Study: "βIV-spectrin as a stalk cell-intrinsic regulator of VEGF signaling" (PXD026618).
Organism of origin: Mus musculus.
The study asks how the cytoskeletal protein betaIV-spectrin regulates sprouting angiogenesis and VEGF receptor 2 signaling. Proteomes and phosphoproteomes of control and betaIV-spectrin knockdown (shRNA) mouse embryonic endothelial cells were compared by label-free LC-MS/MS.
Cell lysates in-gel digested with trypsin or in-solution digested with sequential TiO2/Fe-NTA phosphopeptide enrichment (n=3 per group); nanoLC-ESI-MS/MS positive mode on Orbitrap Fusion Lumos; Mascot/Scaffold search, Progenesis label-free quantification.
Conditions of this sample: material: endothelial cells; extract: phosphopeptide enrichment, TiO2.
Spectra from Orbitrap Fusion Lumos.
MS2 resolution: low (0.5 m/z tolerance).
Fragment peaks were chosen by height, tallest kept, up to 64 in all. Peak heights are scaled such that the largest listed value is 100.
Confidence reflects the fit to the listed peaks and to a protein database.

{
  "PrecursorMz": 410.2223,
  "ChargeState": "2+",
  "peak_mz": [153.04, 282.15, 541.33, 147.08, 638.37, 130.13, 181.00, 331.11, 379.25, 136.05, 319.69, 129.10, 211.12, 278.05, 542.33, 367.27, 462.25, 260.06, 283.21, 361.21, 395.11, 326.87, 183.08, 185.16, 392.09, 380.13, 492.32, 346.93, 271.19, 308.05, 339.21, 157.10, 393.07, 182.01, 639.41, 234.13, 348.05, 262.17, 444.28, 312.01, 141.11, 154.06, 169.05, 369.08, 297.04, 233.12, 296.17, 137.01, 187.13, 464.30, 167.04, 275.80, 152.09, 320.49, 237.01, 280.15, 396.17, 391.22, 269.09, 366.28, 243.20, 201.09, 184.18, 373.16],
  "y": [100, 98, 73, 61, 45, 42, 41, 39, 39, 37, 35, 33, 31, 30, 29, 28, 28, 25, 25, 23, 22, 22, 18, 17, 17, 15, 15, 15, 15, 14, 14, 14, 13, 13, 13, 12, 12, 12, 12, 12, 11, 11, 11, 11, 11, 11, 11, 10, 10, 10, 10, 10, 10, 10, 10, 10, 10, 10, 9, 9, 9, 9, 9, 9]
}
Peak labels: 129.10: y1-18, 147.08: y1, 181.00: b2-98, 260.06: y2, 278.05: b3-98, 319.69: y6^2, 331.11: y3, 361.21: prec-98^2, 391.22: b4-98, 444.28: y4, 462.25: b5-98, 541.33: y5, 542.33: y5 iso1, 638.37: y6, 639.41: y6 iso1
Best match: T(+79.97)PPLAIK, 0.99
PTMs: phosphorylation on T1
Elemental formula: C35H63N8O12P
Matched intensity: 35%
Backbone bonds with an ion: 6 of 6
Protein: Zinc finger CCCH domain-containing protein 13 (Zc3h13, E9Q784)
Stretches of unproven order: none